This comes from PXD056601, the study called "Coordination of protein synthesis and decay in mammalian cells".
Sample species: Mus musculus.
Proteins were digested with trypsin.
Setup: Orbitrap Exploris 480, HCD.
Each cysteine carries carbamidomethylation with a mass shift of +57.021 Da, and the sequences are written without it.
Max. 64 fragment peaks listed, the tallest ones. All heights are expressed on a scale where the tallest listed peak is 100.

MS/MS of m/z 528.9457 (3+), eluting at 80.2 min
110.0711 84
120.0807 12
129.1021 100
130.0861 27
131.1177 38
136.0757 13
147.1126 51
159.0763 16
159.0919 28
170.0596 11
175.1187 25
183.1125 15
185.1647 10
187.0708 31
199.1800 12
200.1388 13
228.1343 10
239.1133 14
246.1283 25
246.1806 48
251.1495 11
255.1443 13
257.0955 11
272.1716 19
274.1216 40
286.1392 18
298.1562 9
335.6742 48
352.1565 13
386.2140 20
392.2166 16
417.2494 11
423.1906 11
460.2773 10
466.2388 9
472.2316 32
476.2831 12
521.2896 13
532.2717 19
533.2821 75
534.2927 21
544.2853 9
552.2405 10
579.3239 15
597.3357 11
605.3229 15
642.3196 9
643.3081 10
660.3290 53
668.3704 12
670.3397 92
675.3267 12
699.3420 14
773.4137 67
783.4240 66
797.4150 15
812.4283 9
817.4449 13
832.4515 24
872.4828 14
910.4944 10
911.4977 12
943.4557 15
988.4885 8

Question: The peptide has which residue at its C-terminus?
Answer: K, that is, lysine.

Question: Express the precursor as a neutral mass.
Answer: The m/z less the proton mass (1.00728), all multiplied by 3, is 1583.815 Da.

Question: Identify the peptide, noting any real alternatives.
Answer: KWQTMIEAHVDVK, almost certain, 98%

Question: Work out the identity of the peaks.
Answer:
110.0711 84 immonium H
120.0807 12 n/a
129.1021 100 y1-H2O
130.0861 27 y1-NH3
131.1177 38 n/a
136.0757 13 n/a
147.1126 51 y1
159.0763 16 n/a
159.0919 28 immonium W
170.0596 11 n/a
175.1187 25 n/a
183.1125 15 n/a
185.1647 10 n/a
187.0708 31 n/a
199.1800 12 n/a
200.1388 13 n/a
228.1343 10 n/a
239.1133 14 n/a
246.1283 25 n/a
246.1806 48 y2
251.1495 11 n/a
255.1443 13 n/a
257.0955 11 n/a
272.1716 19 n/a
274.1216 40 n/a
286.1392 18 n/a
298.1562 9 b2-NH3
335.6742 48 n/a
352.1565 13 n/a
386.2140 20 n/a
392.2166 16 n/a
417.2494 11 n/a
423.1906 11 n/a
460.2773 10 y4
466.2388 9 n/a
472.2316 32 n/a
476.2831 12 n/a
521.2896 13 n/a
532.2717 19 n/a
533.2821 75 n/a
534.2927 21 n/a
544.2853 9 b4
552.2405 10 n/a
579.3239 15 y5-H2O
597.3357 11 y5
605.3229 15 n/a
642.3196 9 n/a
643.3081 10 n/a
660.3290 53 n/a
668.3704 12 y6
670.3397 92 n/a
675.3267 12 b5
699.3420 14 n/a
773.4137 67 n/a
783.4240 66 n/a
797.4150 15 y7
812.4283 9 n/a
817.4449 13 n/a
832.4515 24 n/a
872.4828 14 n/a
910.4944 10 y8
911.4977 12 n/a
943.4557 15 n/a
988.4885 8 b8

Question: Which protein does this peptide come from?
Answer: Small ribosomal subunit protein eS1 (Rps3a, P97351), residues 116 to 128 (other genes whose proteins hold it: 1).

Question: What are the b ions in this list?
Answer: b4, b5 and b8.

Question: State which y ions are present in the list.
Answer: y1, y2, y4, y5, y6, y7 and y8.

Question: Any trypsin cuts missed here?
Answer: Count: 1. Location: after K1.